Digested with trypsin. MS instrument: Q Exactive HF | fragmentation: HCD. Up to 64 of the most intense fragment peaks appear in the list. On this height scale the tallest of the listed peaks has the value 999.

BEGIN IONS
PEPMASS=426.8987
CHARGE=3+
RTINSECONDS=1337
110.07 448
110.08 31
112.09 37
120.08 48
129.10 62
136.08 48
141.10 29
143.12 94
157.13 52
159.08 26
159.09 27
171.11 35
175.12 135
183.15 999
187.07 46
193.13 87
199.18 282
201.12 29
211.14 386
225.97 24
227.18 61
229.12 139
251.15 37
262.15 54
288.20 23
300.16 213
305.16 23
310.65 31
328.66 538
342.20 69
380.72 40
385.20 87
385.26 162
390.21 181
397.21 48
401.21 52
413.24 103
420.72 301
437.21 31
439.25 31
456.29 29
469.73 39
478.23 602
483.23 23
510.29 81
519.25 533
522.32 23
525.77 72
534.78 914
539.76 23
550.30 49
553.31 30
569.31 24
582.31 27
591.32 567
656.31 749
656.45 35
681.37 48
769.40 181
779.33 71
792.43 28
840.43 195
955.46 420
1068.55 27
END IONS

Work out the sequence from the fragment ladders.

The precursor has m/z 426.8987 and charge 3+, which gives a neutral mass of 1277.674 Da.

The y series is read from the C-terminus and starts from water plus a proton (19.018):
y1 175.12: +156.10 = R
y2 262.15: +87.03 = S
y3 390.21: +128.06 = Q
y4 519.25: +129.04 = E
y5 656.31: +137.06 = H
y6 769.40: +113.09 = L/I
y7 840.43: +71.03 = A
y8 955.46: +115.03 = D
y9 1068.55: +113.09 = L/I
Delta mass, final y ion to intact peptide (MH+): 210.13 = a mass that would fit L/I + P

b series | from N-terminus | start H+ (1.007):
b2 211.14: +210.13 = a mass that would fit L/I + P
b4 439.25: +228.11 = a mass that would fit D + L/I, or E + V, or M + P
b5 510.29: +71.04 = A

These singly charged ions give only part of the sequence: {210.13}LDALHEQSR. I and L are not distinguished.

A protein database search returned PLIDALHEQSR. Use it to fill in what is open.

210.13: PL, 210.137 by calculation
Its calculated mass is 1277.673 Da, and the precursor gives 1277.674.

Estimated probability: 99%
Assignments: Imm-H at 110.07, Imm-R-NH3 at 112.09, int DA-CO at 159.08, y_1 at 175.12, a_2 at 183.15, int DA at 187.07, b_2-H2O at 193.13, int LI-CO at 199.18, int ID-CO at 201.12, b_2 at 211.14, int LI at 227.18, int ID at 229.12, int LH at 251.15, y_2 at 262.15, int IDA at 300.16, y_5²⁺ at 328.66, int LID at 342.20, b_7²⁺ at 380.72, y_6²⁺ at 385.20, y_3 at 390.21, int LIDA at 413.24, y_7²⁺ at 420.72, int DALH at 437.21, b_4 at 439.25, y_8²⁺ at 478.23, b_5 at 510.29, y_4 at 519.25, y_9-H2O²⁺ at 525.77, y_9²⁺ at 534.78, y_10-H2O²⁺ at 582.31, y_10²⁺ at 591.32, y_5 at 656.31, y_6 at 769.40, y_7 at 840.43, y_8 at 955.46, y_9 at 1068.55